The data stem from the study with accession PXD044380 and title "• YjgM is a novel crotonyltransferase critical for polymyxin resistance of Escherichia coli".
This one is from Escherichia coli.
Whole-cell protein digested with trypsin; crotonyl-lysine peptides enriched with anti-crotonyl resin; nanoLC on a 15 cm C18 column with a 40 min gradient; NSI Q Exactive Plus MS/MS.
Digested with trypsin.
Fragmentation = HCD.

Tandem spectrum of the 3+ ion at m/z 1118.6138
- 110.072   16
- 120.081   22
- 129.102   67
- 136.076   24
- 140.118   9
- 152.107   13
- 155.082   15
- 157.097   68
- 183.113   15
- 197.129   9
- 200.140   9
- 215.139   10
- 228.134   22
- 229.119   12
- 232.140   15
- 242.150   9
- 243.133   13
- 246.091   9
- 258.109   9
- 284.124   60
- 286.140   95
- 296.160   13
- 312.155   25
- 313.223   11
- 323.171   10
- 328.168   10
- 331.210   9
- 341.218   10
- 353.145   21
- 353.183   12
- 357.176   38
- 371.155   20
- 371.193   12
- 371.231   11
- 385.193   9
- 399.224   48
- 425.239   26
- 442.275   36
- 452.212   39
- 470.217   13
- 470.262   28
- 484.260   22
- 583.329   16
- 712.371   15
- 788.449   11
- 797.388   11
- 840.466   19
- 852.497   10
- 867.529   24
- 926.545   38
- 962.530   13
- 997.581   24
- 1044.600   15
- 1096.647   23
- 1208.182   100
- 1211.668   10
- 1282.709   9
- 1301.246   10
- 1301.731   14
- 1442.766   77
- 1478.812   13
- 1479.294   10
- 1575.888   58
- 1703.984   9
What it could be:
1. GVELAPGESVPMVGVVEKPK(+68.03)ADVAPSNLAIVGR 99%
Mods: crotonylation on K20; Molecular formula: C149H249N39O46S; Calculated mass: 3352.8065 Da; Mass error: +3.9 ppm; Bonds covered: 15 of 32; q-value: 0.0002; Source protein: UTP--glucose-1-phosphate uridylyltransferase (galU, P0AEP5); Position in protein: 185-217; Neutral mass: 3352.820 Da
Matched peaks:
* 129.102 = a2
* 155.082 = PG internal
* 157.097 = b2
* 197.129 = VP internal
* 200.140 = NL-CO internal
* 215.139 = EL-CO internal
* 228.134 = NL internal
* 229.119 = VE internal
* 232.140 = y2
* 243.133 = EL internal
* 284.124 = PGE internal
* 286.140 = b3
* 328.168 = VPM internal
* 331.210 = y3
* 341.218 = AIVG internal
* 357.176 = ADVA internal
* 371.155 = PGES internal
* 371.231 = a4
* 385.193 = PMVG internal
* 399.224 = b4
* 470.262 = b5
* 484.260 = PMVGV internal
* 583.329 = PMVGVV internal
* 788.449 = y15 2+
* 852.497 = y16 2+
* 926.545 = y9
* 997.581 = y10
* 1044.600 = y20 2+
* 1096.647 = y11
* 1208.182 = y23 2+
* 1211.668 = y12
* 1282.709 = y13
* 1575.888 = y15
* 1703.984 = y16